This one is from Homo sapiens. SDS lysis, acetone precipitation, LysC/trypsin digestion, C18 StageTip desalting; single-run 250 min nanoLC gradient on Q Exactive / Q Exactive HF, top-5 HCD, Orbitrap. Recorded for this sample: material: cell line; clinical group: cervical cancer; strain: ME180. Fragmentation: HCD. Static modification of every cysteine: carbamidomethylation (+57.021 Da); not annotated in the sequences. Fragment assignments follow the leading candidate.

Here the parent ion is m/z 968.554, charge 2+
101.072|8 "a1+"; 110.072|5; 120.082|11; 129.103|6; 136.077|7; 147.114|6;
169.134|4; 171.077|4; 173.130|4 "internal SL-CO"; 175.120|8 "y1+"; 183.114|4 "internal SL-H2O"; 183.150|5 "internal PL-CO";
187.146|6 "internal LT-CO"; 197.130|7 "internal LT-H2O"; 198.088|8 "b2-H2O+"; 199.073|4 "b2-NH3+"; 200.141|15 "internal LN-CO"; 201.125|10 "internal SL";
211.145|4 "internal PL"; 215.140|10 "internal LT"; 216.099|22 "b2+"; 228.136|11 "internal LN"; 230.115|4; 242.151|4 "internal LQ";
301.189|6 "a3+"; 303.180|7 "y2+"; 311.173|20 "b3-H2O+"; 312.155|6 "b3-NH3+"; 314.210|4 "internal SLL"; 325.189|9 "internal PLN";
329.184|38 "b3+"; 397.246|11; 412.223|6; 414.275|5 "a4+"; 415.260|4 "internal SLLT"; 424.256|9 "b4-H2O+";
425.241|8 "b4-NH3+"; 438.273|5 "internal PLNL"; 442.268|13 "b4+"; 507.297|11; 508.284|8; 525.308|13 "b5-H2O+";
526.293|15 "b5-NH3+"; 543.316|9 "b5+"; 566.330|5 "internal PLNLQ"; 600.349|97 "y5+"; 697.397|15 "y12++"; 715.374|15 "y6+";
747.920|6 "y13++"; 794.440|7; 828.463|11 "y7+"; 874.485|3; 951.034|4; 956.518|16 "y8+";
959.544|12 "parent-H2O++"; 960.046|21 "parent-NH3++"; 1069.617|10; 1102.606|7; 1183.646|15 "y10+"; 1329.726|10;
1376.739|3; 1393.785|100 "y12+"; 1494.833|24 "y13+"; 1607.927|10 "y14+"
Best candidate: QSLLTPLNLQIDPSIQR (0.99)
Modifications: none
Chemical formula: C85H146N24O27
Monoisotopic mass: 1935.0789 Da
Cleavages seen: 11 of 16
Protein: Keratin, type II cytoskeletal 5 (KRT5, P13647)
Residues: 147-163
Taxon: Homo sapiens